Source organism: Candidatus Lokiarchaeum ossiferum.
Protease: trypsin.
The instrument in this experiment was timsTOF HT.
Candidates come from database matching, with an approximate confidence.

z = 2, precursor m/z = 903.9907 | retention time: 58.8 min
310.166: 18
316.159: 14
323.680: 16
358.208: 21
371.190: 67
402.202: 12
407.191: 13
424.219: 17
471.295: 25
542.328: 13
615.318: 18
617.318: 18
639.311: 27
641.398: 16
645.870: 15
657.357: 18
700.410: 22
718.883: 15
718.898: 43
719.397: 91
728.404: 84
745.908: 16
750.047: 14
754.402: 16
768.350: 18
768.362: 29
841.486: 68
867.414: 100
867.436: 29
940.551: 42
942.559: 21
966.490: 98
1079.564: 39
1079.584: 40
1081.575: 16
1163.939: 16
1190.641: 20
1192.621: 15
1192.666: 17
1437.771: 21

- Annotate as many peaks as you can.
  {"y3+": 424.219, "y5+": 639.311, "y6+": 768.350, "y7+": 867.414, "y8+": 966.490, "y9+": 1079.564, "y10+": 1192.666, "y12++": 718.898, "y13++": 754.402, "b4+": 371.190, "b6+": 615.318, "b7+": 728.404, "b8+": 841.486, "b9+": 940.551, "y3-NH3+": 407.191, "y13-NH3++": 745.908, "internal PFIL": 471.295}

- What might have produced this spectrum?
  IGEAPFILVVESQNYK [very strong]

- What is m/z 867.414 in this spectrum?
  Ion: y7+. m/z: 867.414. Corresponds to the last 7 residues (VESQNYK), charge 1+.

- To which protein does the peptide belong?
  1-deoxy-D-xylulose-5-phosphate synthase (NEF87_004248, A0ABY6HWR4), residues 567 to 582.